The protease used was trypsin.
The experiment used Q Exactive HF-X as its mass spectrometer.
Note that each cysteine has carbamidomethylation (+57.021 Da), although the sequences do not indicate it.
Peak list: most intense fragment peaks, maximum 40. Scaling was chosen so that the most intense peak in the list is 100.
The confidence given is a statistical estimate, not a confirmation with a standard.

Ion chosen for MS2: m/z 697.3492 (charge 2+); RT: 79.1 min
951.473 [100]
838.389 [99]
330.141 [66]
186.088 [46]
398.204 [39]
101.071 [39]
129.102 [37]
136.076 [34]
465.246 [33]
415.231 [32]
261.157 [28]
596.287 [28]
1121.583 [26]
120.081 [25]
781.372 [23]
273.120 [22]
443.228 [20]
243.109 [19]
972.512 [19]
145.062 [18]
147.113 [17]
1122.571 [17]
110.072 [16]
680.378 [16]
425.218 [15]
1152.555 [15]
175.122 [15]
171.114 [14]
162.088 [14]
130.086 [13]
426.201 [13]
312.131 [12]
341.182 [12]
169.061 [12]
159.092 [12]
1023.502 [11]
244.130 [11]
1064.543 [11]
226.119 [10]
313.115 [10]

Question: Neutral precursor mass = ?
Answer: The calculation (m/z − 1.00728) × 2 returns 1392.684 Da.

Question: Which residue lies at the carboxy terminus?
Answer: Lysine (K).

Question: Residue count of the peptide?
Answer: Length: 14 residues.

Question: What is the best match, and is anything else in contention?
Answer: SGQGIIGGQMGFNK
Estimated probability: 99%

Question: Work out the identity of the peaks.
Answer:
imm Q: 101.071
imm F: 120.081
y1-H2O: 129.102
y1-NH3: 130.086
b2: 145.062
y1: 147.113
int GI: 171.114
int GQ: 186.088
int GQG: 243.109
y2-NH3: 244.130
y2: 261.157
b3: 273.120
b4-H2O: 312.131
b4-NH3: 313.115
b4: 330.141
a5: 415.231
b5-H2O: 425.218
b5-NH3: 426.201
b5: 443.228
y4: 465.246
y5: 596.287
y7: 781.372
y8: 838.389
y9: 951.473
y11: 1121.583